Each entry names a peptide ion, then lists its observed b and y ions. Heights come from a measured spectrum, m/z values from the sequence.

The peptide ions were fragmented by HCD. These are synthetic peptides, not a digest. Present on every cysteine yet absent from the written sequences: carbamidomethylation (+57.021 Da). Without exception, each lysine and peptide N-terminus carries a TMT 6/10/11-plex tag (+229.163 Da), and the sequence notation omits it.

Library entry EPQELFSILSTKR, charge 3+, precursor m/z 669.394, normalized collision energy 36
175.119 15 y1
266.692 2 y2^2+
317.216 1 y3^2+
359.213 65 b1
360.732 3 y4^2+
417.274 4 y5^2+
456.266 2 b2
473.816 4 y6^2+
517.332 5 y7^2+
532.377 2 y2
584.324 8 b3
590.866 5 y8^2+
633.424 3 y3
647.408 14 y9^2+
711.930 7 y10^2+
713.367 34 b4
720.457 12 y4
775.959 6 y11^2+
824.485 100 y12^2+
826.451 19 b5
833.541 14 y5
916.532 13 b12^2+
946.625 6 y6
973.519 6 b6
1033.657 13 y7
1060.551 11 b7
1173.635 4 b8
1180.725 11 y8
1286.719 2 b9
1293.809 4 y9
1422.852 3 y10

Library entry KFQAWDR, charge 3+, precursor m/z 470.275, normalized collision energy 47
175.119 100 y1
290.146 6 y2
294.218 10 b1^2+
367.752 12 b2^2+
431.781 29 b3^2+
467.300 4 b4^2+
476.225 5 y3
547.262 6 y4
587.428 3 b1
675.321 2 y5
822.389 6 y6
862.555 2 b3

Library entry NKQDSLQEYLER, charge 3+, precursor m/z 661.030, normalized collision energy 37
175.119 59 y1
304.162 5 y2
344.213 10 b1
351.239 8 b2^2+
415.268 7 b3^2+
417.246 6 y3
472.782 100 b4^2+
516.298 26 b5^2+
572.840 26 b6^2+
580.309 25 y4
636.869 44 b7^2+
701.391 85 b8^2+
709.352 10 y5
782.922 30 b9^2+
819.438 9 y11^2+
837.410 14 y6
839.464 7 b10^2+
903.986 25 b11^2+
944.557 4 b4
950.494 9 y7
1031.589 2 b5
1037.526 50 y8
1144.673 2 b6
1152.553 9 y9
1280.612 7 y10

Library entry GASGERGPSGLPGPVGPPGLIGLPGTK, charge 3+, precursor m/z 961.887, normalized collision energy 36
287.192 2 b1
316.202 5 y4^2+
358.229 2 b2
376.276 11 y1
445.261 1 b3
534.345 6 y3
543.281 3 b10^2+
591.376 1 y10^2+
599.823 11 b11^2+
631.398 100 y4
639.903 25 y11^2+
648.349 3 b12^2+
668.414 2 y12^2+
676.860 20 b13^2+
725.386 7 b14^2+
744.482 8 y5
766.474 2 y14^2+
774.920 18 b15^2+
787.426 3 b6
801.503 29 y6
803.431 37 b16^2+
843.511 8 y16^2+
844.447 1 b7
851.957 7 b17^2+
900.484 1 b18^2+
914.587 13 y7
928.994 17 b19^2+
985.536 18 b20^2+
1027.671 3 y8
1042.078 9 b21^2+
1070.589 16 b22^2+
1084.693 4 y9
1127.131 10 b23^2+
1181.745 10 y10
1198.638 16 b11
1263.716 1 y25^2+
1278.798 6 y11
1335.820 5 y12
1352.712 6 b13
1449.765 1 b14
1548.833 6 b15
1605.855 10 b16
1686.015 1 y16

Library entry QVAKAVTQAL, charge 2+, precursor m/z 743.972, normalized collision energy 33
203.139 2 y2
331.198 4 y3
358.229 30 b1
432.245 3 y4
457.297 16 b2
478.818 29 b5^2+
528.352 73 b6^2+
578.876 53 b7^2+
642.906 100 b8^2+
678.424 90 b9^2+
885.592 3 b4
956.629 4 b5
959.609 4 y7
1030.646 7 y8
1055.698 6 b6
1129.714 8 y9
1156.745 3 b7

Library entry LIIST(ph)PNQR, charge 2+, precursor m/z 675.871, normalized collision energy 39
175.119 23 y1
303.178 8 y2
343.254 60 b1
417.220 2 y3
456.338 58 b2
514.273 100 y4
569.422 40 b3
656.454 8 b4

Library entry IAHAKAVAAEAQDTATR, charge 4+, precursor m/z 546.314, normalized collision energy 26
175.119 9 y1
276.179 27 b3^2+
311.697 12 b4^2+
327.220 58 b5^3+
343.254 7 b1
346.172 1 y6^2+
347.204 11 y3
350.899 100 b6^3+
383.922 38 b7^3+
407.601 51 b8^3+
414.291 15 b2
431.280 26 b9^3+
448.251 38 y4
474.294 23 b10^3+
490.326 11 b5^2+
497.973 10 b11^3+
525.845 22 b6^2+
540.659 1 b12^3+
551.350 5 b3
563.278 45 y5
575.379 29 b7^2+
610.898 34 b8^2+
622.387 1 b4
646.416 24 b9^2+
691.337 28 y6
710.937 36 b10^2+
746.456 12 b11^2+
762.374 27 y7
780.931 2 y13^2+
816.449 1 y14^2+
867.999 1 b13^2+
891.417 10 y8
962.454 9 y9
1033.491 11 y10
1132.559 2 y11

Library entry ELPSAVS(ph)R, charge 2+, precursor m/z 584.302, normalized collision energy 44
175.119 25 y1
359.213 100 b1
472.297 71 b2
569.350 7 b3
656.382 35 b4
727.419 27 b5
826.487 2 b6

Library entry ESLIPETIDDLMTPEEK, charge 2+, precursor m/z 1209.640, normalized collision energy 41
359.213 27 b1
376.276 25 y1
446.245 80 b2
505.318 16 y2
559.329 100 b3
634.361 2 y3
672.413 46 b4
731.414 55 y4
832.461 11 y5
898.508 4 b6
963.502 4 y6
999.556 2 b7
1076.586 4 y7
1191.613 2 y8
1342.694 2 b10

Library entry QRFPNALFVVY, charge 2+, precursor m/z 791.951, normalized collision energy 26
182.081 2 y1
281.150 6 y2
380.218 1 y3
472.269 1 b6^2+
514.330 1 b2
528.811 9 b7^2+
602.345 42 b8^2+
651.880 100 b9^2+
661.398 1 b3
701.414 91 b10^2+
943.531 2 b6
1056.615 6 b7
1203.684 9 b8
1225.673 1 y10
1302.752 12 b9

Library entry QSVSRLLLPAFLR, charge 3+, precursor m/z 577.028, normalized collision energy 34
120.081 25 immonium F
175.119 67 y1
302.184 17 y5^2+
358.229 8 b1
394.235 42 b5^2+
445.261 8 b2
506.309 8 y4
507.319 17 b7^2+
544.329 25 b3
549.861 17 y9^2+
563.861 50 b8^2+
603.361 100 y5
612.387 17 b9^2+
631.361 8 b4
647.906 100 b10^2+
686.427 17 y12^2+
716.445 33 y6
721.440 92 b11^2+
777.982 33 b12^2+
829.529 25 y7
942.614 33 y8

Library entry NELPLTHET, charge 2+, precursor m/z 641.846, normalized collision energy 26
249.108 2 y2
344.213 1 b1
386.167 20 y3
473.256 7 b2
487.215 8 y4
517.795 36 b7^2+
582.317 100 b8^2+
586.340 27 b3
683.393 3 b4
697.352 7 y6
796.477 19 b5
810.436 1 y7
897.524 39 b6
1034.583 2 b7

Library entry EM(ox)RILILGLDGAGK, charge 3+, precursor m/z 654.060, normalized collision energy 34
433.297 50 y2
561.356 100 y4
642.899 25 b9^2+
676.383 50 y5
700.413 75 b10^2+
846.488 25 y7

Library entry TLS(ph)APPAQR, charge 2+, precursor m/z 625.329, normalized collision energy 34
175.119 90 y1
303.178 9 y2
331.218 40 b1
444.302 29 b2
471.267 10 y4
568.320 100 y5
639.357 64 y6
682.337 8 b4
806.356 5 y7
1075.539 4 b8